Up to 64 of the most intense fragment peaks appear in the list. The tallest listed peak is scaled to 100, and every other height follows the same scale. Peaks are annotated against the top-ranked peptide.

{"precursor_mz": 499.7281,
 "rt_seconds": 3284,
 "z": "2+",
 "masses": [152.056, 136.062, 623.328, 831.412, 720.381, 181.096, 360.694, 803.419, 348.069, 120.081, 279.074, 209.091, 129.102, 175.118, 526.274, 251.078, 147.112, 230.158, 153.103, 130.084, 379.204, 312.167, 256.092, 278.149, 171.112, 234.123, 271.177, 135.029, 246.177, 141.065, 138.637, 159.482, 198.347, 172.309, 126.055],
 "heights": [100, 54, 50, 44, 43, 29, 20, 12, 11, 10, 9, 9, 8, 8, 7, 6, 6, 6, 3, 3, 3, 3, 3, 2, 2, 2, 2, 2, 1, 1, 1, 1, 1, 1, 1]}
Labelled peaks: 120.081 (F immonium), 175.118 (y1), 181.096 (b2-H3PO4), 251.078 (a2), 278.149 (b3-H3PO4), 279.074 (b2), 312.167 (y5²⁺), 360.694 (y6²⁺), 379.204 (y3), 526.274 (y4), 623.328 (y5), 720.381 (y6), 803.419 (y7-H3PO4)
Putative peptide: PT[Phospho]PPFFGR
Match confidence: confident, 99%
PTMs: phosphorylation on T2
Formula: C45H64N11O13P
Theoretical neutral mass: 997.4423 Da
Error: -0.6 ppm
Bonds covered: 5 of 7
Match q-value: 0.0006
Source protein: RNA-binding protein 14 (RBM14, Q96PK6)
Location: 205-212
Precursor neutral mass: 997.442 Da
Residues the ladder does not order: P1-T2, F6-G7

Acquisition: Sample organism: Homo sapiens. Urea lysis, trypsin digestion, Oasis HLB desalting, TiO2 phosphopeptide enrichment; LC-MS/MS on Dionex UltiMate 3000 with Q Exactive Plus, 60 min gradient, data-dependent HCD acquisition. Experimental condition: material: cancer cell line. Digestion protease: trypsin. Instrument | Q Exactive Plus.